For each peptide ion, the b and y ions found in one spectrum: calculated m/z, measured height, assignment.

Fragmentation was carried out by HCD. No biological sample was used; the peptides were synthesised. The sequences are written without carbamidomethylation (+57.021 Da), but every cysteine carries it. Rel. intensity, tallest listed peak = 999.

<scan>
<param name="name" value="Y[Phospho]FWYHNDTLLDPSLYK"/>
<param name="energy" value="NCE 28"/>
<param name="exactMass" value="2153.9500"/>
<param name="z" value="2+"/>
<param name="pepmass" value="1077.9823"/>
<ms2>
  <p mz="147.113" intensity="40" annotation="y1"/>
  <p mz="310.176" intensity="200" annotation="y2"/>
  <p mz="391.105" intensity="40" annotation="b2"/>
  <p mz="423.260" intensity="40" annotation="y3"/>
  <p mz="577.185" intensity="170" annotation="b3"/>
  <p mz="607.345" intensity="999" annotation="y5"/>
  <p mz="708.362" intensity="100" annotation="y12(2+)"/>
  <p mz="722.372" intensity="150" annotation="y6"/>
  <p mz="789.894" intensity="70" annotation="y13(2+)"/>
  <p mz="835.456" intensity="40" annotation="y7"/>
  <p mz="877.307" intensity="140" annotation="b5"/>
  <p mz="882.933" intensity="40" annotation="y14(2+)"/>
  <p mz="991.350" intensity="30" annotation="b6"/>
  <p mz="1049.588" intensity="30" annotation="y9"/>
  <p mz="1106.377" intensity="90" annotation="b7"/>
  <p mz="1207.424" intensity="30" annotation="b8"/>
  <p mz="1278.658" intensity="110" annotation="y11"/>
  <p mz="1415.717" intensity="130" annotation="y12"/>
  <p mz="1433.593" intensity="70" annotation="b10"/>
  <p mz="1548.620" intensity="450" annotation="b11"/>
</ms2>
</scan>

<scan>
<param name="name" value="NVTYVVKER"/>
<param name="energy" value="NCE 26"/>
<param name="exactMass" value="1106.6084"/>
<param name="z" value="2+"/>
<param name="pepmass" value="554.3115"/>
<ms2>
  <p mz="175.119" intensity="40" annotation="y1"/>
  <p mz="214.119" intensity="320" annotation="b2"/>
  <p mz="304.162" intensity="30" annotation="y2"/>
  <p mz="315.166" intensity="100" annotation="b3"/>
  <p mz="397.232" intensity="40" annotation="y6(2+)"/>
  <p mz="432.257" intensity="70" annotation="y3"/>
  <p mz="447.756" intensity="470" annotation="y7(2+)"/>
  <p mz="478.230" intensity="30" annotation="b4"/>
  <p mz="497.290" intensity="100" annotation="y8(2+)"/>
  <p mz="531.325" intensity="170" annotation="y4"/>
  <p mz="577.298" intensity="40" annotation="b5"/>
  <p mz="630.393" intensity="220" annotation="y5"/>
  <p mz="676.366" intensity="20" annotation="b6"/>
  <p mz="793.457" intensity="350" annotation="y6"/>
  <p mz="894.504" intensity="999" annotation="y7"/>
  <p mz="933.504" intensity="20" annotation="b8"/>
  <p mz="993.573" intensity="10" annotation="y8"/>
</ms2>
</scan>

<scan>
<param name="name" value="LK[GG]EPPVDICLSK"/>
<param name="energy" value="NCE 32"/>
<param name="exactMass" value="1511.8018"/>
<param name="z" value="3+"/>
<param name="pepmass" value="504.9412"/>
<ms2>
  <p mz="147.113" intensity="80" annotation="y1"/>
  <p mz="234.145" intensity="130" annotation="y2"/>
  <p mz="243.140" intensity="30" annotation="b3(2+)"/>
  <p mz="291.666" intensity="360" annotation="b4(2+)"/>
  <p mz="310.675" intensity="30" annotation="y5(2+)"/>
  <p mz="340.192" intensity="300" annotation="b5(2+)"/>
  <p mz="347.229" intensity="120" annotation="y3"/>
  <p mz="356.229" intensity="170" annotation="b2"/>
  <p mz="485.272" intensity="330" annotation="b3"/>
  <p mz="507.260" intensity="360" annotation="y4"/>
  <p mz="514.776" intensity="40" annotation="y9(2+)"/>
  <p mz="582.325" intensity="779" annotation="b4"/>
  <p mz="620.344" intensity="240" annotation="y5"/>
  <p mz="679.377" intensity="60" annotation="b5"/>
  <p mz="735.371" intensity="999" annotation="y6"/>
  <p mz="778.446" intensity="40" annotation="b6"/>
  <p mz="834.439" intensity="210" annotation="y7"/>
  <p mz="893.473" intensity="80" annotation="b7"/>
  <p mz="931.492" intensity="60" annotation="y8"/>
  <p mz="1006.557" intensity="20" annotation="b8"/>
</ms2>
</scan>

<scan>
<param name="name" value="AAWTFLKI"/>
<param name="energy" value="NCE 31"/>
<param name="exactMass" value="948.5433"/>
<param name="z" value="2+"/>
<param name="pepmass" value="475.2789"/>
<ms2>
  <p mz="132.102" intensity="160" annotation="y1"/>
  <p mz="143.081" intensity="519" annotation="b2"/>
  <p mz="260.197" intensity="659" annotation="y2"/>
  <p mz="329.161" intensity="160" annotation="b3"/>
  <p mz="373.281" intensity="150" annotation="y3"/>
  <p mz="404.242" intensity="569" annotation="y6(2+)"/>
  <p mz="520.349" intensity="440" annotation="y4"/>
  <p mz="621.397" intensity="999" annotation="y5"/>
  <p mz="807.476" intensity="899" annotation="y6"/>
  <p mz="878.513" intensity="160" annotation="y7"/>
</ms2>
</scan>

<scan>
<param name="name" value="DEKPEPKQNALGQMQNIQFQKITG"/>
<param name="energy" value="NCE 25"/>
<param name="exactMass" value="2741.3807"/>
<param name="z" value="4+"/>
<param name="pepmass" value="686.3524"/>
<ms2>
  <p mz="177.087" intensity="777" annotation="y2"/>
  <p mz="418.266" intensity="222" annotation="y4"/>
  <p mz="522.924" intensity="111" annotation="b14(3+)"/>
  <p mz="546.325" intensity="222" annotation="y5"/>
  <p mz="565.610" intensity="111" annotation="b15(3+)"/>
  <p mz="599.267" intensity="222" annotation="b5"/>
  <p mz="603.625" intensity="444" annotation="b16(3+)"/>
  <p mz="625.822" intensity="333" annotation="b11(2+)"/>
  <p mz="641.319" intensity="666" annotation="b17(3+)"/>
  <p mz="693.393" intensity="555" annotation="y6"/>
  <p mz="718.372" intensity="999" annotation="y12(2+)"/>
  <p mz="733.028" intensity="222" annotation="b19(3+)"/>
  <p mz="783.883" intensity="444" annotation="b14(2+)"/>
  <p mz="803.424" intensity="111" annotation="y14(2+)"/>
  <p mz="818.413" intensity="222" annotation="b21(3+)"/>
  <p mz="821.452" intensity="777" annotation="y7"/>
  <p mz="847.912" intensity="555" annotation="b15(2+)"/>
  <p mz="856.108" intensity="777" annotation="b22(3+)"/>
  <p mz="904.933" intensity="999" annotation="b16(2+)"/>
  <p mz="934.536" intensity="111" annotation="y8"/>
  <p mz="961.475" intensity="222" annotation="b17(2+)"/>
  <p mz="1025.505" intensity="333" annotation="b18(2+)"/>
  <p mz="1163.068" intensity="111" annotation="b20(2+)"/>
</ms2>
</scan>

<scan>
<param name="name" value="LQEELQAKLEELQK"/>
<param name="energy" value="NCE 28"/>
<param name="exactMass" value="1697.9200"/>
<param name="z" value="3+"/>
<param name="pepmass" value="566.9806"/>
<ms2>
  <p mz="147.113" intensity="40" annotation="y1"/>
  <p mz="242.150" intensity="230" annotation="b2"/>
  <p mz="275.171" intensity="20" annotation="y2"/>
  <p mz="371.193" intensity="30" annotation="b3"/>
  <p mz="388.255" intensity="30" annotation="y3"/>
  <p mz="479.782" intensity="20" annotation="y8(2+)"/>
  <p mz="500.235" intensity="20" annotation="b4"/>
  <p mz="517.298" intensity="30" annotation="y4"/>
  <p mz="543.811" intensity="40" annotation="y9(2+)"/>
  <p mz="600.353" intensity="100" annotation="y10(2+)"/>
  <p mz="646.341" intensity="30" annotation="y5"/>
  <p mz="664.875" intensity="120" annotation="y11(2+)"/>
  <p mz="729.396" intensity="999" annotation="y12(2+)"/>
  <p mz="759.425" intensity="60" annotation="y6"/>
  <p mz="793.425" intensity="230" annotation="y13(2+)"/>
  <p mz="887.520" intensity="30" annotation="y7"/>
  <p mz="958.557" intensity="40" annotation="y8"/>
  <p mz="1086.615" intensity="10" annotation="y9"/>
  <p mz="1311.679" intensity="10" annotation="b11"/>
</ms2>
</scan>

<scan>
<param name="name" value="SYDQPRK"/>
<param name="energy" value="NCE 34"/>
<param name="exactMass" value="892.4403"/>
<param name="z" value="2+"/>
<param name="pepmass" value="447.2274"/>
<ms2>
  <p mz="147.113" intensity="290" annotation="y1"/>
  <p mz="251.103" intensity="200" annotation="b2"/>
  <p mz="303.214" intensity="20" annotation="y2"/>
  <p mz="322.180" intensity="50" annotation="y5(2+)"/>
  <p mz="366.130" intensity="80" annotation="b3"/>
  <p mz="400.267" intensity="340" annotation="y3"/>
  <p mz="403.711" intensity="100" annotation="y6(2+)"/>
  <p mz="528.325" intensity="450" annotation="y4"/>
  <p mz="643.352" intensity="999" annotation="y5"/>
  <p mz="806.416" intensity="60" annotation="y6"/>
</ms2>
</scan>

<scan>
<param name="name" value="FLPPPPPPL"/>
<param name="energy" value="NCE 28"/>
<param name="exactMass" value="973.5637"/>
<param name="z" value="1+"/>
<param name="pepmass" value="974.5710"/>
<ms2>
  <p mz="229.155" intensity="20" annotation="y2"/>
  <p mz="326.207" intensity="180" annotation="y3"/>
  <p mz="423.260" intensity="180" annotation="y4"/>
  <p mz="455.265" intensity="20" annotation="b4"/>
  <p mz="520.313" intensity="999" annotation="y5"/>
  <p mz="552.318" intensity="30" annotation="b5"/>
  <p mz="617.366" intensity="190" annotation="y6"/>
  <p mz="649.371" intensity="10" annotation="b6"/>
  <p mz="714.419" intensity="859" annotation="y7"/>
</ms2>
</scan>

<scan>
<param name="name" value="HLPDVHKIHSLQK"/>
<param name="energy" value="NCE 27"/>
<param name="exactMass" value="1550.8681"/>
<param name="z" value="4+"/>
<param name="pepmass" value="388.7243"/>
<ms2>
  <p mz="147.113" intensity="307" annotation="y1"/>
  <p mz="238.147" intensity="38" annotation="y4(2+)"/>
  <p mz="251.150" intensity="999" annotation="b2"/>
  <p mz="275.171" intensity="96" annotation="y2"/>
  <p mz="306.677" intensity="58" annotation="y5(2+)"/>
  <p mz="330.866" intensity="269" annotation="y8(3+)"/>
  <p mz="359.870" intensity="96" annotation="b9(3+)"/>
  <p mz="363.219" intensity="58" annotation="y6(2+)"/>
  <p mz="363.889" intensity="557" annotation="y9(3+)"/>
  <p mz="388.881" intensity="269" annotation="b10(3+)"/>
  <p mz="402.231" intensity="96" annotation="y10(3+)"/>
  <p mz="414.230" intensity="96" annotation="b7(2+)"/>
  <p mz="426.575" intensity="58" annotation="b11(3+)"/>
  <p mz="427.266" intensity="154" annotation="y7(2+)"/>
  <p mz="434.582" intensity="173" annotation="y11(3+)"/>
  <p mz="463.230" intensity="442" annotation="b4"/>
  <p mz="469.261" intensity="135" annotation="b12(3+)"/>
  <p mz="472.277" intensity="77" annotation="y12(3+)"/>
  <p mz="475.287" intensity="230" annotation="y4"/>
  <p mz="495.796" intensity="346" annotation="y8(2+)"/>
  <p mz="545.330" intensity="38" annotation="y9(2+)"/>
  <p mz="562.298" intensity="96" annotation="b5"/>
  <p mz="602.844" intensity="58" annotation="y10(2+)"/>
  <p mz="612.346" intensity="58" annotation="y5"/>
  <p mz="651.370" intensity="115" annotation="y11(2+)"/>
  <p mz="725.430" intensity="77" annotation="y6"/>
</ms2>
</scan>

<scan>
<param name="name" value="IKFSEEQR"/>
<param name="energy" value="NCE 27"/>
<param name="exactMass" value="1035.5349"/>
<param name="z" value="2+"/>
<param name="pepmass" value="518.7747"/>
<ms2>
  <p mz="175.119" intensity="20" annotation="y1"/>
  <p mz="242.186" intensity="190" annotation="b2"/>
  <p mz="303.178" intensity="50" annotation="y2"/>
  <p mz="389.255" intensity="50" annotation="b3"/>
  <p mz="432.220" intensity="20" annotation="y3"/>
  <p mz="462.233" intensity="340" annotation="y7(2+)"/>
  <p mz="561.263" intensity="40" annotation="y4"/>
  <p mz="648.295" intensity="210" annotation="y5"/>
  <p mz="734.372" intensity="20" annotation="b6"/>
  <p mz="795.363" intensity="999" annotation="y6"/>
  <p mz="923.458" intensity="40" annotation="y7"/>
</ms2>
</scan>

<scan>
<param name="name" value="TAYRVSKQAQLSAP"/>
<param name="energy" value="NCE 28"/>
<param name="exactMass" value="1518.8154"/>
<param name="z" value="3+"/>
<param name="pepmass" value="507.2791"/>
<ms2>
  <p mz="116.071" intensity="999" annotation="y1"/>
  <p mz="173.092" intensity="60" annotation="b2"/>
  <p mz="187.108" intensity="140" annotation="y2"/>
  <p mz="492.257" intensity="40" annotation="b4"/>
  <p mz="503.277" intensity="20" annotation="b9(2+)"/>
  <p mz="567.307" intensity="70" annotation="b10(2+)"/>
  <p mz="591.325" intensity="70" annotation="b5"/>
  <p mz="623.849" intensity="70" annotation="b11(2+)"/>
  <p mz="667.365" intensity="130" annotation="b12(2+)"/>
  <p mz="674.373" intensity="40" annotation="y12(2+)"/>
  <p mz="678.357" intensity="90" annotation="b6"/>
  <p mz="702.883" intensity="260" annotation="b13(2+)"/>
  <p mz="934.510" intensity="20" annotation="b8"/>
  <p mz="1005.548" intensity="20" annotation="b9"/>
</ms2>
</scan>

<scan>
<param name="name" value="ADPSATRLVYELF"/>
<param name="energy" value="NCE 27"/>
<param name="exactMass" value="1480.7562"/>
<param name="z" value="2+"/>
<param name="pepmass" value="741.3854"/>
<ms2>
  <p mz="166.086" intensity="480" annotation="y1"/>
  <p mz="187.071" intensity="120" annotation="b2"/>
  <p mz="279.170" intensity="809" annotation="y2"/>
  <p mz="284.124" intensity="20" annotation="b3"/>
  <p mz="350.175" intensity="10" annotation="b7(2+)"/>
  <p mz="371.156" intensity="30" annotation="b4"/>
  <p mz="406.717" intensity="30" annotation="b8(2+)"/>
  <p mz="408.213" intensity="80" annotation="y3"/>
  <p mz="442.193" intensity="50" annotation="b5"/>
  <p mz="456.251" intensity="90" annotation="b9(2+)"/>
  <p mz="520.792" intensity="30" annotation="y8(2+)"/>
  <p mz="537.783" intensity="130" annotation="b10(2+)"/>
  <p mz="543.241" intensity="20" annotation="b6"/>
  <p mz="571.276" intensity="180" annotation="y4"/>
  <p mz="602.304" intensity="659" annotation="b11(2+)"/>
  <p mz="648.353" intensity="749" annotation="y11(2+)"/>
  <p mz="658.846" intensity="180" annotation="b12(2+)"/>
  <p mz="670.345" intensity="20" annotation="y5"/>
  <p mz="699.342" intensity="70" annotation="b7"/>
  <p mz="812.426" intensity="120" annotation="b8"/>
  <p mz="911.495" intensity="639" annotation="b9"/>
  <p mz="939.530" intensity="40" annotation="y7"/>
  <p mz="1040.578" intensity="130" annotation="y8"/>
  <p mz="1074.558" intensity="330" annotation="b10"/>
  <p mz="1111.615" intensity="90" annotation="y9"/>
  <p mz="1198.647" intensity="90" annotation="y10"/>
  <p mz="1203.600" intensity="999" annotation="b11"/>
  <p mz="1295.699" intensity="120" annotation="y11"/>
  <p mz="1316.684" intensity="180" annotation="b12"/>
</ms2>
</scan>